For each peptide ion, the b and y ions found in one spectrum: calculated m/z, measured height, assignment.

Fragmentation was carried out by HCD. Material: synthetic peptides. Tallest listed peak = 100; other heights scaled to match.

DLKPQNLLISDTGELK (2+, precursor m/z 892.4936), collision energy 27
147.113 6 y1
229.118 3 b2
260.197 10 y2
357.213 8 b3
389.239 1 y3
446.261 5 y4
454.266 2 b4
547.309 19 y5
582.325 3 b5
662.336 3 y6
696.367 2 b6
714.391 37 y13^2+
749.368 20 y7
762.899 2 b14^2+
778.438 36 y14^2+
809.452 5 b7
834.980 32 y15^2+
862.452 14 y8
922.536 4 b8
975.536 15 y9
1035.620 6 b9
1088.620 6 y10
1122.652 1 b10
1202.663 8 y11
1237.679 8 b11
1330.721 2 y12
1427.774 100 y13
1524.790 13 b14
1637.875 2 b15

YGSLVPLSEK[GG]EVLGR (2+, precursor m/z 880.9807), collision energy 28
221.092 1 b2
232.140 2 y2
308.124 8 b3
345.224 1 y3
421.208 10 b4
444.293 1 y4
520.277 11 b5
621.346 24 y10^2+
670.880 4 y11^2+
730.413 1 b7
815.473 1 y6
944.516 3 y7
1031.548 7 y8
1144.632 2 y9
1241.685 100 y10
1340.753 5 y11

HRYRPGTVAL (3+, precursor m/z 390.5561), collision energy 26
132.102 25 y1
203.139 7 y2
434.730 18 b7^2+
484.265 54 b8^2+
519.783 100 b9^2+